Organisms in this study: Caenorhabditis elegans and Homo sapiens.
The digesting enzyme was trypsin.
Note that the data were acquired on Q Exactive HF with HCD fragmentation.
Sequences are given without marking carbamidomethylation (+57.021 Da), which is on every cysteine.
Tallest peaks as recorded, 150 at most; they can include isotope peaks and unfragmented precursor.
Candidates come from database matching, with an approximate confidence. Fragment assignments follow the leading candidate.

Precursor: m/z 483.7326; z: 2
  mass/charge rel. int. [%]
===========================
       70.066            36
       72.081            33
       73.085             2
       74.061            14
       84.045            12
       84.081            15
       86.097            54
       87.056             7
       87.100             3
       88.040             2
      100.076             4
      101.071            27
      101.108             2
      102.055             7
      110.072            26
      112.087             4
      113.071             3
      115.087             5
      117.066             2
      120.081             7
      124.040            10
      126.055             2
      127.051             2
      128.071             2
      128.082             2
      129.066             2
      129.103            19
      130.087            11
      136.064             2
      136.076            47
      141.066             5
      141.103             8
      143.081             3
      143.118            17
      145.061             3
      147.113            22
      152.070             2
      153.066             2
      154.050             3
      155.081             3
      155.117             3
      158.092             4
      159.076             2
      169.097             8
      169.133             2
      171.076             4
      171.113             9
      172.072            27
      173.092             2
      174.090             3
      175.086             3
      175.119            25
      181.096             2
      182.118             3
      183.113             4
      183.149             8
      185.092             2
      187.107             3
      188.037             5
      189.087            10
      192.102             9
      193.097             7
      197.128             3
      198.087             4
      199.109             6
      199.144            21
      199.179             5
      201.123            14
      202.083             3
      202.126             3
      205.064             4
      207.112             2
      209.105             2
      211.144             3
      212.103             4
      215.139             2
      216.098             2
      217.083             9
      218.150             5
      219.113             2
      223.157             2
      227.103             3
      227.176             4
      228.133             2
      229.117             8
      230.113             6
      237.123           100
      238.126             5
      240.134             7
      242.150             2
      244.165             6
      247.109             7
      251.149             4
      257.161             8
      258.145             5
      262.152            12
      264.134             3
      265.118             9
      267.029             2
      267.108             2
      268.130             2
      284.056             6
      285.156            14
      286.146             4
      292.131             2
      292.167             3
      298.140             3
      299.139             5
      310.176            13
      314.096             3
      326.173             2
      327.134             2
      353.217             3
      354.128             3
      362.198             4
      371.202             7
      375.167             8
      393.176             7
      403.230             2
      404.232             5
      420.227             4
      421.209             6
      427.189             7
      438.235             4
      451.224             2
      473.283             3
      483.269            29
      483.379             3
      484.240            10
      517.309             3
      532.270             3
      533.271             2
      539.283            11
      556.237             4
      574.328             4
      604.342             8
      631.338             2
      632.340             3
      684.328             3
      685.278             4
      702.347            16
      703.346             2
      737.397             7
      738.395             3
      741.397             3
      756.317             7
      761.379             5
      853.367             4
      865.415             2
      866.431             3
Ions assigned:
ion	m/z
a2	237.12
imm Y	136.08
imm Q	101.07
y1	147.11
y1-H2O	129.10
y5	702.35
imm K-NH3	84.08
a1	74.06
y2	310.18
imm Q-NH3	84.05
y4	539.28
y1-NH3	130.09
b2	265.12
YTQ-H2O internal	375.17
YTQ internal	393.18
b2-H2O	247.11
y3-NH3	421.21
a2 iso1	238.13
y3-H2O	420.23
YYTQ internal	556.24
y3	438.24
y2-H2O	292.17
y5 iso1	703.35
y6	865.42
imm K	101.11
Leading candidate: TYYTQYK 90%
Mods: none
Theoretical neutral mass: 965.4494 Da
Precursor error: +1.2 ppm
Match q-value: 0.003
Protein match: Large ribosomal subunit protein eL21 (rpl-21, P34334)
Location: 29-35
Neutral mass: 965.451 Da
Residues whose order the peaks leave open: none